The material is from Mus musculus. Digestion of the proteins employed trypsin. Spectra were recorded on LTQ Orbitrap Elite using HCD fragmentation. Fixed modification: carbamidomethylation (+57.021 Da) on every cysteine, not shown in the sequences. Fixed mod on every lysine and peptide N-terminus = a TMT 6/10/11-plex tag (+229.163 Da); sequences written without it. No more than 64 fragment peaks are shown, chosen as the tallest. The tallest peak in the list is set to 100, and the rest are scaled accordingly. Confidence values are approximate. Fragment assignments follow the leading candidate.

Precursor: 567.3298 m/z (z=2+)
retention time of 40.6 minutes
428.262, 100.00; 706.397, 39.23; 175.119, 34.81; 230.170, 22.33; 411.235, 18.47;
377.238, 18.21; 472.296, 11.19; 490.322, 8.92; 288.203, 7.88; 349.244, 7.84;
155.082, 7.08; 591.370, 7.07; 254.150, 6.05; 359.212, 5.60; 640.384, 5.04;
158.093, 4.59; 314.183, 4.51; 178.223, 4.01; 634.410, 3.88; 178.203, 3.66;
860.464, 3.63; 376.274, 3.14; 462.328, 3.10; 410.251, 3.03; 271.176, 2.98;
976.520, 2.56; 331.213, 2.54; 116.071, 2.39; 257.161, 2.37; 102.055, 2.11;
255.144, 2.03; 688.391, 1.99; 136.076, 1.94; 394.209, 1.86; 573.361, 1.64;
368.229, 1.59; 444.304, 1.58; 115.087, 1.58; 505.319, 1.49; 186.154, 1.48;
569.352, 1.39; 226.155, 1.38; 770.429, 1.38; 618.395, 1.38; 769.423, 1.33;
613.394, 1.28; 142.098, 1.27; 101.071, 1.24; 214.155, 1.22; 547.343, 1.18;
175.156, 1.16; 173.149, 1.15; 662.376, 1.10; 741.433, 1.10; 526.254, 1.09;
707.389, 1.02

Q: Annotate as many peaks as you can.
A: 175.12 [y1 +R], 428.26 [y4 +PGV], 377.24 [b1 +F], 490.32 [b2 +I], 591.37 [b3 +T], 706.40 [b4 +D], 860.46 [b6 +PG], 158.09 [y1-NH3], 257.16 [y2-NH3], 314.18 [y3-NH3], 410.25 [y4-H2O], 411.24 [y4-NH3], 573.36 [b3-H2O], 688.39 [b4-H2O], 349.24 [a1], 462.33 [a2], 155.08 [int(PG)], 254.15 [int(PGV)], 230.17 [tag ion]

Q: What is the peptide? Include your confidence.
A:
* FITDPGVR | near certain, 99%

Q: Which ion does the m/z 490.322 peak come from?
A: m/z 490.322 represents b2, namely the first 2 residues (FI), charge 1+.